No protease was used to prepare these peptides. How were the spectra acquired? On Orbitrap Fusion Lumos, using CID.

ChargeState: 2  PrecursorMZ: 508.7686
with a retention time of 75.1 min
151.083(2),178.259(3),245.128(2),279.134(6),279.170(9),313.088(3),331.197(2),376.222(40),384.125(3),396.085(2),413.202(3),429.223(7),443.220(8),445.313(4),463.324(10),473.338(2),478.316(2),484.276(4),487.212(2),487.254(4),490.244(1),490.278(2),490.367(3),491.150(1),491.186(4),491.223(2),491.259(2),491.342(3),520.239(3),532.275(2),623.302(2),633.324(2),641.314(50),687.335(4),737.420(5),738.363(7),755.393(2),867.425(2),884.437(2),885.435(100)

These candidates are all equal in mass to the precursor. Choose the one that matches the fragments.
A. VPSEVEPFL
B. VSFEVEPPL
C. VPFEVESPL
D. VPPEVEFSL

A, i.e. VPSEVEPFL. How many b and y ions does each candidate match? 6 for A, 1 for B, 1 for C and 1 for D.

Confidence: 99%
Labelled peaks:
y2 279.17
y3 376.22
b4 413.20
b6 641.31
b7 738.36
b8 885.44
y4-H2O 487.25
b6-H2O 623.30
b8-H2O 867.43
PF internal 245.13